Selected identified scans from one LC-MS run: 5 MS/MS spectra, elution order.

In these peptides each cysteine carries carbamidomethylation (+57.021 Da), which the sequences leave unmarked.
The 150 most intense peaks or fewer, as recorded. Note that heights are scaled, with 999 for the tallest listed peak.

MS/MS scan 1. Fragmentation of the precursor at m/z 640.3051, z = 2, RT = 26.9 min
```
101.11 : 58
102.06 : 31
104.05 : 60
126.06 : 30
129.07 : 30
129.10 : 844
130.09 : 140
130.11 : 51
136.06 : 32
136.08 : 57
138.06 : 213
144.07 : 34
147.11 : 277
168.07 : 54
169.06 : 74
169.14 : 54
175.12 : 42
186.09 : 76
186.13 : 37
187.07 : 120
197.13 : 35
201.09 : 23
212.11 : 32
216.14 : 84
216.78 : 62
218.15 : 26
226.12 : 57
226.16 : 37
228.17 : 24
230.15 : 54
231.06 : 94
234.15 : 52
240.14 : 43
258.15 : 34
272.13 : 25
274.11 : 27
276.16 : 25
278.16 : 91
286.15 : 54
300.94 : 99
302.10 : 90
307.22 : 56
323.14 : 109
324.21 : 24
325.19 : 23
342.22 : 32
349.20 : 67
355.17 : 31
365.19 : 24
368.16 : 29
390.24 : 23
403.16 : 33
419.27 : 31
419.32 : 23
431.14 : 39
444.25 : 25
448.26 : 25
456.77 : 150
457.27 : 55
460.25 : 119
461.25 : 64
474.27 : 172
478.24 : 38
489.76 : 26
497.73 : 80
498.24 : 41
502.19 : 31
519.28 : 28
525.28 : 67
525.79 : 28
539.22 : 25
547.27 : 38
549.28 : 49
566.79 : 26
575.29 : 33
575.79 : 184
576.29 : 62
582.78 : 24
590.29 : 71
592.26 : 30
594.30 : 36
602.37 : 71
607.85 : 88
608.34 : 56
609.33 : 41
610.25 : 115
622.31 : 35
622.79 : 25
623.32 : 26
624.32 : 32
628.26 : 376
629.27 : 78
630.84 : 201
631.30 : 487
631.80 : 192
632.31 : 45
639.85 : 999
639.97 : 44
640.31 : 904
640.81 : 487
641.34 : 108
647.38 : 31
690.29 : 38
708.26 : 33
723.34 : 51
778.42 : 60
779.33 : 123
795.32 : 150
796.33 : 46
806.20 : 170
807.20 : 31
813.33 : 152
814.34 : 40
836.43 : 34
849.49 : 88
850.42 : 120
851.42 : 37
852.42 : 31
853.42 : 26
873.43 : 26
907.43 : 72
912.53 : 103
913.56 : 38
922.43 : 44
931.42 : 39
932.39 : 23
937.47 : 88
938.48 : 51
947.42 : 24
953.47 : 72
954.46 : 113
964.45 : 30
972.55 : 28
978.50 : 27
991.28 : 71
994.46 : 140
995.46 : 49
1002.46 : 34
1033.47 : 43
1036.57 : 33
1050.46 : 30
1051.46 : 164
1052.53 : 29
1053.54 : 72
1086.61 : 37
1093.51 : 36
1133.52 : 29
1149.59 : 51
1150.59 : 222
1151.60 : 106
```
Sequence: EGVSKDDAEAMK
Estimated confidence: confident, 99%
PTMs: none
Elemental formula: C51H86N14O22S
Share of listed intensity explained: 28%
What each peak is: 147.11 -> y(1), 278.16 -> y(2), 349.20 -> y(3), 478.24 -> y(4), 549.28 -> y(5), 779.33 -> y(7), 907.43 -> y(8), 994.46 -> y(9), 497.73 -> y(9)(2+), 547.27 -> y(10)(2+), 575.79 -> y(11)(2+), 187.07 -> b(2), 286.15 -> b(3), 931.42 -> b(9), 1002.46 -> b(10), 129.10 -> y(1)-18, 130.09 -> y(1)-17, 1133.52 -> y(11)-17, 169.06 -> b(2)-18, 355.17 -> b(4)-18, 102.06 -> a(1), 258.15 -> a(3), 631.30 -> prec-18(2+), 101.11 -> immonium K, 104.05 -> immonium M, 130.11 -> y(1)-18 iso1, 498.24 -> y(9)(2+) iso1, 576.29 -> y(11)(2+) iso1, 631.80 -> prec-18(2+) iso1, 632.31 -> prec-18(2+) iso2, 995.46 -> y(9) iso1

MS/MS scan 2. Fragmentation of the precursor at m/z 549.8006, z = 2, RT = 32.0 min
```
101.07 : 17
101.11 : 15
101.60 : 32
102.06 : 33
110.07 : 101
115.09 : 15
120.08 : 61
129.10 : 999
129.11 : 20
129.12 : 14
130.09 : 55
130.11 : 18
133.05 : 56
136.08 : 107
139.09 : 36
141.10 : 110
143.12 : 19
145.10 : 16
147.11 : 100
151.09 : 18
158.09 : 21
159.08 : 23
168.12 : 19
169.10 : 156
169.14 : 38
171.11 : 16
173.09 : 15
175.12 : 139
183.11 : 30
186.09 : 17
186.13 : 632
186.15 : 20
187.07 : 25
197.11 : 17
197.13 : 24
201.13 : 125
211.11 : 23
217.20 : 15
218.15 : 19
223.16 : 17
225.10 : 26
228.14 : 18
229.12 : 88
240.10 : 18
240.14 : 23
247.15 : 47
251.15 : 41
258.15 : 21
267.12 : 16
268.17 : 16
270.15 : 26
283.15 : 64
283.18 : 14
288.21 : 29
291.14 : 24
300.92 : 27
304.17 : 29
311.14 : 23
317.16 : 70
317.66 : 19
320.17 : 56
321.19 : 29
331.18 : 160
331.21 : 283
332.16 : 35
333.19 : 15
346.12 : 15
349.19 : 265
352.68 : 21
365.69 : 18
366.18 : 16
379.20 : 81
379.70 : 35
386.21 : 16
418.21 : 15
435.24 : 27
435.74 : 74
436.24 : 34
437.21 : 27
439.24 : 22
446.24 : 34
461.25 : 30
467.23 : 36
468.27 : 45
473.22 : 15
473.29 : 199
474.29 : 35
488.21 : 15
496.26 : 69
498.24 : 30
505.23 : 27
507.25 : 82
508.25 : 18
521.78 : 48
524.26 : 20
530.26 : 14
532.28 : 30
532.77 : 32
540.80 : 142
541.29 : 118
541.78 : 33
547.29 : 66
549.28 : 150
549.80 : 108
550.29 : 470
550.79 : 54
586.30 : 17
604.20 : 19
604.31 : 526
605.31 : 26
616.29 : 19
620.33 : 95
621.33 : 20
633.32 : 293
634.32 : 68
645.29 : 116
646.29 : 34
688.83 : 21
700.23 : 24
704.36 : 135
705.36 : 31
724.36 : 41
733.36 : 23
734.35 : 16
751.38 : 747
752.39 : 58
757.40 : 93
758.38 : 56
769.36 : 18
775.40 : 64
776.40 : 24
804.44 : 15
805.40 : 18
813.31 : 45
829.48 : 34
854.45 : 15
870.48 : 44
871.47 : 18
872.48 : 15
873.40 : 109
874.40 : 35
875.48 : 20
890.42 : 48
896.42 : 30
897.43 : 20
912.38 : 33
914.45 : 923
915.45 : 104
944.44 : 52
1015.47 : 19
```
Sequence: EVLHLSSGEK
Estimated confidence: probable, 90%
PTMs: none
Elemental formula: C47H79N13O17
Share of listed intensity explained: 23%
What each peak is: 147.11 -> y(1), 507.25 -> y(5), 620.33 -> y(6), 757.40 -> y(7), 379.20 -> y(7)(2+), 870.48 -> y(8), 435.74 -> y(8)(2+), 229.12 -> b(2), 129.10 -> y(1)-18, 130.09 -> y(1)-17, 258.15 -> y(2)-18, 211.11 -> b(2)-18, 461.25 -> b(4)-18, 102.06 -> a(1), 201.13 -> a(2), 540.80 -> prec-18(2+), 549.80 -> prec(2+), 101.11 -> immonium K, 110.07 -> immonium H, 379.70 -> y(7)(2+) iso1, 436.24 -> y(8)(2+) iso1, 508.25 -> y(5) iso1, 541.29 -> prec-18(2+) iso1, 871.47 -> y(8) iso1, 872.48 -> y(8) iso2
Probably mixed in: KEQGSDIDAACGQLR [z=3] - 175.12 -> y(1), 288.21 -> y(2), 386.21 -> b(3), 473.29 -> y(4), 633.32 -> y(5), 645.29 -> b(6), 704.36 -> y(6), 758.38 -> b(7), 775.40 -> y(7), 873.40 -> b(8), 944.44 -> b(9)

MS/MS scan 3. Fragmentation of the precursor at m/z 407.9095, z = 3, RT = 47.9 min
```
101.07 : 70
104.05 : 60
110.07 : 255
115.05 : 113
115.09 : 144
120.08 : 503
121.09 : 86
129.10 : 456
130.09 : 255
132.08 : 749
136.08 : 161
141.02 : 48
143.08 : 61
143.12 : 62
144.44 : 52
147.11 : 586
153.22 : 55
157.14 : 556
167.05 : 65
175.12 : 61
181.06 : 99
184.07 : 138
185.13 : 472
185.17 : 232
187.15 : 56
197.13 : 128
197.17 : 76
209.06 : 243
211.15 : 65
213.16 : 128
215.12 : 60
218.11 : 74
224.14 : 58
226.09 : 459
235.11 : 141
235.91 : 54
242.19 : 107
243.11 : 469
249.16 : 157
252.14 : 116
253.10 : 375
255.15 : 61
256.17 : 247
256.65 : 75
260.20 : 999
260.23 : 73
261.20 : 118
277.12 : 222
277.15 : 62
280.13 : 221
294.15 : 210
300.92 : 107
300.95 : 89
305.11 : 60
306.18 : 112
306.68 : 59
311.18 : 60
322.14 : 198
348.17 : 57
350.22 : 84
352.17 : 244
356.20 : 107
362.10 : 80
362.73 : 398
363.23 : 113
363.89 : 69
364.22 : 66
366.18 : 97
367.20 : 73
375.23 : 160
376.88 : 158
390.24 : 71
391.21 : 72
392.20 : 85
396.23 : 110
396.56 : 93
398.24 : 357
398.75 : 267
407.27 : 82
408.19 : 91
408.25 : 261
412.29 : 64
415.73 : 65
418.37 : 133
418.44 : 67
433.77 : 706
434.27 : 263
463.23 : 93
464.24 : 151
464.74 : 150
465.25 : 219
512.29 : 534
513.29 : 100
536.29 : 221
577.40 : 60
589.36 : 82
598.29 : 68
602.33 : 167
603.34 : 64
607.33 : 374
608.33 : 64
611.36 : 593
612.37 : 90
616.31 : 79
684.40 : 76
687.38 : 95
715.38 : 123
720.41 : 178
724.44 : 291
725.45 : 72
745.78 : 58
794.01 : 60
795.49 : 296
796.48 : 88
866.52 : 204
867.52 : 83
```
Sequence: NQLAALVHDIK
Estimated confidence: confident, 99%
PTMs: none
Elemental formula: C54H92N16O16
Share of listed intensity explained: 48%
What each peak is: 147.11 -> y(1), 260.20 -> y(2), 375.23 -> y(3), 512.29 -> y(4), 256.65 -> y(4)(2+), 306.18 -> y(5)(2+), 724.44 -> y(6), 362.73 -> y(6)(2+), 795.49 -> y(7), 398.24 -> y(7)(2+), 866.52 -> y(8), 433.77 -> y(8)(2+), 243.11 -> b(2), 356.20 -> b(3), 611.36 -> b(6), 129.10 -> y(1)-18, 130.09 -> y(1)-17, 242.19 -> y(2)-18, 226.09 -> b(2)-17, 415.73 -> b(8)-17(2+), 215.12 -> a(2), 256.17 -> int. LAA, 350.22 -> int. LVH, 352.17 -> int. VHD, 366.18 -> int. HDI, 465.25 -> int. LVHD, 101.07 -> immonium Q, 110.07 -> immonium H, 261.20 -> y(2) iso1, 306.68 -> y(5)(2+) iso1, 363.23 -> y(6)(2+) iso1, 398.75 -> y(7)(2+) iso1, 434.27 -> y(8)(2+) iso1, 513.29 -> y(4) iso1, 612.37 -> b(6) iso1, 796.48 -> y(7) iso1, 867.52 -> y(8) iso1

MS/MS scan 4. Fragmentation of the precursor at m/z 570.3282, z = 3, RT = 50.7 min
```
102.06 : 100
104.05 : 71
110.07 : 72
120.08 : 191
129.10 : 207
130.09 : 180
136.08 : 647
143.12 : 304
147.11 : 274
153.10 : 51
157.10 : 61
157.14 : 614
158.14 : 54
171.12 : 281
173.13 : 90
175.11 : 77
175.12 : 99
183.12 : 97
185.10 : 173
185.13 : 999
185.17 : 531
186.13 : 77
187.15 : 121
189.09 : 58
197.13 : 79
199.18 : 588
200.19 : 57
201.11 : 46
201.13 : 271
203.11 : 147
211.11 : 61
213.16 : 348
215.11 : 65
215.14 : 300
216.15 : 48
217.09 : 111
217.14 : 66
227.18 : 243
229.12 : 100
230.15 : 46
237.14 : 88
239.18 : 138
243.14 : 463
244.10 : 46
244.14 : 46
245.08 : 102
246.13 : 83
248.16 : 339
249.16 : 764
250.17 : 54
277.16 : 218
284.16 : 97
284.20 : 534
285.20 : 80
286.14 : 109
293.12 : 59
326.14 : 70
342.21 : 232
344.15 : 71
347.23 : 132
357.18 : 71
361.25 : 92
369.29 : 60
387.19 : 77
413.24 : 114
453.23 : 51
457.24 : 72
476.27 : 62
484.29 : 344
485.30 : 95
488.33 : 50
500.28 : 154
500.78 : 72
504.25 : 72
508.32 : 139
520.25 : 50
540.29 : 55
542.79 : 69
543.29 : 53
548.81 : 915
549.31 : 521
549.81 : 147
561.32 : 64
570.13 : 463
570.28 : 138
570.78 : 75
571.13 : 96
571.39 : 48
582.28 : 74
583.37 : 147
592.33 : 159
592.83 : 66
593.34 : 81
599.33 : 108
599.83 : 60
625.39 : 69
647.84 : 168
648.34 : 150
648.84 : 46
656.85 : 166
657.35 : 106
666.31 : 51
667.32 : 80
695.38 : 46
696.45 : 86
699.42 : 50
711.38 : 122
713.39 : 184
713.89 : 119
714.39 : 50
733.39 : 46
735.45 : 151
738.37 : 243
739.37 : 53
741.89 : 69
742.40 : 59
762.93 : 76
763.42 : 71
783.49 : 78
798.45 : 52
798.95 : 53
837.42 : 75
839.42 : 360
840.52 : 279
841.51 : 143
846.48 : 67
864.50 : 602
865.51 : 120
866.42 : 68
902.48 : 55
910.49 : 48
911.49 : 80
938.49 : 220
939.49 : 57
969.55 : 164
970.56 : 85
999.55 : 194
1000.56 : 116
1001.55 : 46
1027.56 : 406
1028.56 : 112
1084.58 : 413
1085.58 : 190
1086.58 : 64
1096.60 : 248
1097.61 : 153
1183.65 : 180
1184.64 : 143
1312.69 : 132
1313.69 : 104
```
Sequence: IAVLEVDEGSLVHVTK
Estimated confidence: confident, 99%
PTMs: none
Elemental formula: C76H129N19O25
Share of listed intensity explained: 34%
What each peak is: 147.11 -> y(1), 248.16 -> y(2), 347.23 -> y(3), 484.29 -> y(4), 696.45 -> y(6), 969.55 -> y(9), 1084.58 -> y(10), 542.79 -> y(10)(2+), 1183.65 -> y(11), 592.33 -> y(11)(2+), 1312.69 -> y(12), 656.85 -> y(12)(2+), 713.39 -> y(13)(2+), 762.93 -> y(14)(2+), 798.45 -> y(15)(2+), 185.13 -> b(2), 284.20 -> b(3), 129.10 -> y(1)-18, 130.09 -> y(1)-17, 230.15 -> y(2)-18, 476.27 -> y(9)-18(2+), 647.84 -> y(12)-18(2+), 508.32 -> b(5)-18, 157.14 -> a(2), 326.14 -> int. EVD-18, 342.21 -> int. VLE, 344.15 -> int. EVD, 387.19 -> int. EGSL, 413.24 -> int. AVLE, 457.24 -> int. LEVD, 102.06 -> immonium E, 110.07 -> immonium H, 158.14 -> a(2) iso1, 186.13 -> b(2) iso1, 285.20 -> b(3) iso1, 485.30 -> y(4) iso1, 543.29 -> y(10)(2+) iso1, 592.83 -> y(11)(2+) iso1, 648.34 -> y(12)-18(2+) iso1, 648.84 -> y(12)-18(2+) iso2, 657.35 -> y(12)(2+) iso1, 713.89 -> y(13)(2+) iso1, 714.39 -> y(13)(2+) iso2, 763.42 -> y(14)(2+) iso1, 798.95 -> y(15)(2+) iso1, 970.56 -> y(9) iso1, 1085.58 -> y(10) iso1, 1086.58 -> y(10) iso2, 1184.64 -> y(11) iso1, 1313.69 -> y(12) iso1
Probably mixed in: IYENIFITK [z=2] - 277.16 -> b(2), 361.25 -> y(3), 520.25 -> b(4), 735.45 -> y(6), 864.50 -> y(7), 1027.56 -> y(8)

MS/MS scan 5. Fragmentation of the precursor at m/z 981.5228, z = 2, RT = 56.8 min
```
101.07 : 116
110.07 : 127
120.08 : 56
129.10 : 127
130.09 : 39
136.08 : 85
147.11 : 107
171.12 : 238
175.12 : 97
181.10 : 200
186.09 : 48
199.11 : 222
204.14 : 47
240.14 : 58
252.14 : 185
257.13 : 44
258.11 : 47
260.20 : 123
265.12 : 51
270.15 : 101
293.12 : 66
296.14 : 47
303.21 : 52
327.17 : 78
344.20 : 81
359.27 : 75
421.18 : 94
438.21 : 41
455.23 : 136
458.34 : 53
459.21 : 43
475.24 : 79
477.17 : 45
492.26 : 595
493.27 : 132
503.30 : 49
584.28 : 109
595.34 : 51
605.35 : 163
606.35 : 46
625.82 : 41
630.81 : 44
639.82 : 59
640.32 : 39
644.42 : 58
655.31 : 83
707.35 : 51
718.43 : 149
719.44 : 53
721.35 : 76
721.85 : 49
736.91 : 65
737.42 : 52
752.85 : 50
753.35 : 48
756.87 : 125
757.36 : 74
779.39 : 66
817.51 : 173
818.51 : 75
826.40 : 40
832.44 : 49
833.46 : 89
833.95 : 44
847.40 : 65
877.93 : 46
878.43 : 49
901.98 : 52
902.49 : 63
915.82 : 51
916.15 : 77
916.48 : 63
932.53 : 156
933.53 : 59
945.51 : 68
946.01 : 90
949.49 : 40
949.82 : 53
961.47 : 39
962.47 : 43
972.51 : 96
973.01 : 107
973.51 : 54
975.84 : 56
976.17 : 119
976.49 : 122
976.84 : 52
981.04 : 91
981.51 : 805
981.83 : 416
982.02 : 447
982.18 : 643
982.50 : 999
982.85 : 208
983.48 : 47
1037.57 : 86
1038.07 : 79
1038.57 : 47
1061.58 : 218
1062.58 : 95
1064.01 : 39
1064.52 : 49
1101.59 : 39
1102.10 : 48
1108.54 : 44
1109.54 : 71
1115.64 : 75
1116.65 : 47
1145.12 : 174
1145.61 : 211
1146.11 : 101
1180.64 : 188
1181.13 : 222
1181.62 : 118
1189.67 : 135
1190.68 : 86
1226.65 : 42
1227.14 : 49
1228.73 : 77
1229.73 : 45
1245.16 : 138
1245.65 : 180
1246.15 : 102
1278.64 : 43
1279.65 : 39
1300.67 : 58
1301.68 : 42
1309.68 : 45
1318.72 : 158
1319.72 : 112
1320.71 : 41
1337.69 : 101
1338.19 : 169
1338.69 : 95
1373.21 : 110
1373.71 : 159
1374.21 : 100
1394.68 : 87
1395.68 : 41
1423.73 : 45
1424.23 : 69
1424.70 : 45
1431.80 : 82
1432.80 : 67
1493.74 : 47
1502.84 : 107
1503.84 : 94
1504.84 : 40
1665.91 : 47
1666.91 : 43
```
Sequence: MSEEEKLEQTIGEVVIK
Estimated confidence: probable, 90%
PTMs: none
Elemental formula: C84H144N20O31S
Share of listed intensity explained: 16%
What each peak is: 147.11 -> y(1), 260.20 -> y(2), 359.27 -> y(3), 458.34 -> y(4), 1115.64 -> y(10), 1228.73 -> y(11), 477.17 -> b(4), 847.40 -> b(7), 752.85 -> b(13)(2+), 129.10 -> y(1)-18, 130.09 -> y(1)-17, 972.51 -> prec-18(2+), 981.51 -> prec(2+), 101.07 -> immonium Q, 753.35 -> b(13)(2+) iso1, 973.01 -> prec-18(2+) iso1, 973.51 -> prec-18(2+) iso2, 982.02 -> prec(2+) iso1, 1116.65 -> y(10) iso1, 1229.73 -> y(11) iso1

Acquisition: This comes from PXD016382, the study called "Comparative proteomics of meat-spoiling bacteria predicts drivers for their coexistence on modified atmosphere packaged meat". Sample details: material: bacterial cells; medium: meat simulation medium; time: exponential growth phase. Digestion was done with trypsin. The mass spectrometer used was Q Exactive HF-X, with HCD as the fragmentation method.